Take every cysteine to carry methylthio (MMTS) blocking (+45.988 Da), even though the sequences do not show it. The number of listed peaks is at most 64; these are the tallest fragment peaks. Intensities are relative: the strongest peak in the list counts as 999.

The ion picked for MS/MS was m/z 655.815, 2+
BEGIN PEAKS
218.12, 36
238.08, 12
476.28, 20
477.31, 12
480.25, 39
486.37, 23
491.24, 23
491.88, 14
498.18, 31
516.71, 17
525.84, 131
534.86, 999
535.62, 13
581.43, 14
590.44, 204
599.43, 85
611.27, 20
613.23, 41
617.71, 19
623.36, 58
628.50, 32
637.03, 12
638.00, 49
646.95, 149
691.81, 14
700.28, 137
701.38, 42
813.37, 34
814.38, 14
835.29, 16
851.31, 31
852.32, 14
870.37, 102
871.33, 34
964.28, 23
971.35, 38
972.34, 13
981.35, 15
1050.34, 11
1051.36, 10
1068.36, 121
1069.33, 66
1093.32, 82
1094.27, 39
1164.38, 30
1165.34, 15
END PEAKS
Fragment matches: y2 (218.12), b5-H2O (480.25), y9²⁺ (486.37), b5 (498.18), y10-H2O²⁺ (525.84), y10²⁺ (534.86), y11-H2O²⁺ (590.44), y11²⁺ (599.43), b6 (611.27), y5 (613.23), p-H2O²⁺ (646.95), y6 (700.28), y6 M+1 (701.38), y7 (813.37), y7 M+1 (814.38), b8 (835.29), y8 (870.37), y8 M+1 (871.33), b9 (964.28), y9 (971.35), y9 M+1 (972.34), y10 (1068.36), y10 M+1 (1069.33), b10 (1093.32), b10 M+1 (1094.27), b11 (1164.38), b11 M+1 (1165.34)
Call: [+42.0106]-AEPTGLSHEEAK
Match confidence: 99%
Modifications: acetylation on the N-terminus | Chemical formula: C55H87N15O22 | Calculated mass: 1309.6150 Da | Explained intensity: 87% | Cleavages seen: 11 of 11 | Species: Bemisia tabaci | Measured neutral mass: 1309.615 Da

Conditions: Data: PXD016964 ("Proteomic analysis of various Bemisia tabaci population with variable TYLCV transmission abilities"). The specimen is from Bemisia tabaci. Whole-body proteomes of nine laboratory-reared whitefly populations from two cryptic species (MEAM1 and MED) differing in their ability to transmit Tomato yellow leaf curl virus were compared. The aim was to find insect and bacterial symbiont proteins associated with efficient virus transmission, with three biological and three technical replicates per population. Proteins were proteolysed with trypsin. These spectra were measured on LTQ Orbitrap Velos. MS2 resolution: low (0.5 m/z tolerance).